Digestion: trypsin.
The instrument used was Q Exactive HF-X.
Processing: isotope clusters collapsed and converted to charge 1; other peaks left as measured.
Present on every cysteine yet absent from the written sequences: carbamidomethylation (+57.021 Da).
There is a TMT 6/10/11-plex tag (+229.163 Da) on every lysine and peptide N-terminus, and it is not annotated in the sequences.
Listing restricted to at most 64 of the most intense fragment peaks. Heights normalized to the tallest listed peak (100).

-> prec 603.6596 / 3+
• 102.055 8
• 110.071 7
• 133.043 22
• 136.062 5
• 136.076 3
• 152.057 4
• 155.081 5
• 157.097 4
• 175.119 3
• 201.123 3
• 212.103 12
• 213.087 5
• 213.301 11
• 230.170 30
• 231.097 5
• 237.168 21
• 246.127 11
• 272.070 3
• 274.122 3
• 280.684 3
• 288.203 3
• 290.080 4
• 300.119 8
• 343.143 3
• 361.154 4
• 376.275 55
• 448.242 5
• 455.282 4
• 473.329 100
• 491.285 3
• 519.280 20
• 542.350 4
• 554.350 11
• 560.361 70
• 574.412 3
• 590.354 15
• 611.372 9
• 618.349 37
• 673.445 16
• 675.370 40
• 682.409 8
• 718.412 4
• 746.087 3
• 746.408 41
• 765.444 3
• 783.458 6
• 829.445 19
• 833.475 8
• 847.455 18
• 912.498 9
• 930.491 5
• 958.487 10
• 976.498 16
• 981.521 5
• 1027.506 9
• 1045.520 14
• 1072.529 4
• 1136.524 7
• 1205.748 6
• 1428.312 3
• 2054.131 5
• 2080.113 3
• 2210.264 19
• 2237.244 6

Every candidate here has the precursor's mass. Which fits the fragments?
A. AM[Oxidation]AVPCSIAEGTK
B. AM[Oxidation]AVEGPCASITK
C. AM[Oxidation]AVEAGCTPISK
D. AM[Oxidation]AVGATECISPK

D fits best. Matched fragment ions of the b and y series: 4 for A, 4 for B, 6 for C and 15 for D.

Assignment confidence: very strong, 99%
Labelled peaks: 473.329: y2, 560.361: y3, 376.275: y1, 746.408: b6, 675.370: b5, 618.349: b4, 230.170: whole tag, 133.043: immonium C(cam), 237.168: y2 2+, 519.280: b3, 829.445: b7-H2O, 847.455: b7, 673.445: y4, 976.498: b8, 590.354: a4, 554.350: b4-CH4SO, 246.127: int(CI-CO), 958.487: b8-H2O, 611.372: b5-CH4SO, 912.498: b8-CH4SO, 102.055: immonium E, 682.409: b6-CH4SO, 833.475: y5, 1136.524: b9, 783.458: b7-CH4SO, 448.242: b2, 213.087: int(TE-H2O), 231.097: int(TE), 542.350: y3-H2O, 455.282: b3-CH4SO, 718.412: a6, 361.154: int(CIS), 157.097: int(VG), 1072.529: b9-CH4SO, 290.080: int(EC), 491.285: a3, 280.684: y3 2+, 274.122: int(CI), 343.143: int(CIS-H2O), 272.070: int(EC-H2O), 201.123: int(IS)